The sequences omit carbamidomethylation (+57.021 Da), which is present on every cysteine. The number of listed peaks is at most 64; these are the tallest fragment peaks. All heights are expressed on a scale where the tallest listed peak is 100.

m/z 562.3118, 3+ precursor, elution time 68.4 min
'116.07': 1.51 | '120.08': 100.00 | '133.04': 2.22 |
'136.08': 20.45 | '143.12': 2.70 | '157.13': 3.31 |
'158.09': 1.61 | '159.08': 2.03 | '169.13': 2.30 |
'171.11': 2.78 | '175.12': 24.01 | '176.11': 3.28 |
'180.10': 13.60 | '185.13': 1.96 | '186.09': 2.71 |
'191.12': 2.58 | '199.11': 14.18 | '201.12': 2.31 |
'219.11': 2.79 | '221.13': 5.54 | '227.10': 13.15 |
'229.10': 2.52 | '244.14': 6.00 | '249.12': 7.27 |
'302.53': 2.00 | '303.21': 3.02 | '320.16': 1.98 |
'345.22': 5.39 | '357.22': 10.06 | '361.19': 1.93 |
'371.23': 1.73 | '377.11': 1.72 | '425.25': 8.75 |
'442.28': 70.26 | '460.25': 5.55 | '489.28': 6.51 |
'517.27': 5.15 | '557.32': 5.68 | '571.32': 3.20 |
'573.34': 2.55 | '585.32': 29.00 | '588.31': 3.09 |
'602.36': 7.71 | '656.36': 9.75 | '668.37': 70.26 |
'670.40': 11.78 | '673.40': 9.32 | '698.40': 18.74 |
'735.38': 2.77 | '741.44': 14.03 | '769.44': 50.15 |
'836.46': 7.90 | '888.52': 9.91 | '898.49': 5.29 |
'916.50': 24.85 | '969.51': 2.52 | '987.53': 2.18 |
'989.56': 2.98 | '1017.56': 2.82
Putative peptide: SRIPMIAFTPEPGIR
Confidence: very high
Elemental formula: C76H125N21O20S
Theoretical neutral mass: 1683.9130 Da
Precursor mass error: +0.3 ppm
Matched intensity: 82%
Bonds covered: 11 of 14
Marked peaks:
* 175.12 = y1
* 345.22 = y3
* 442.28 = y4
* 571.32 = y5
* 668.37 = y6
* 987.53 = y9
* 244.14 = b2
* 357.22 = b3
* 585.32 = b5
* 698.40 = b6
* 769.44 = b7
* 916.50 = b8
* 1017.56 = b9
* 158.09 = y1-NH3
* 425.25 = y4-NH3
* 969.51 = y9-H2O
* 898.49 = b8-H2O
* 557.32 = a5
* 670.40 = a6
* 741.44 = a7
* 888.52 = a8
* 989.56 = a9
* 143.12 = internal GI-CO
* 157.13 = internal IA-CO
* 171.11 = internal GI
* 185.13 = internal IA
* 191.12 = internal AF-CO
* 199.11 = internal TP
* 219.11 = internal AF
* 221.13 = internal FT-CO
* 227.10 = internal PE
* 229.10 = internal PM
* 249.12 = internal FT
* 320.16 = internal AFT
* 120.08 = imm. F
Probably mixed in: LM[Oxidation]TCDVLYALADRK, charge 3, m/z 562.29; its peaks: y2 303.21, y4 489.28, y5 602.36, y6 673.40, y7 836.46

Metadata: The biological material was derived from Microbacterium sp. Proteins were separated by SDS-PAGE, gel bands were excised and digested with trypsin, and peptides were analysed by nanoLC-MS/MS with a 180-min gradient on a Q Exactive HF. Experimental condition: strain: HG3. The proteins were cleaved with trypsin. The mass spectrometer was Q Exactive HF.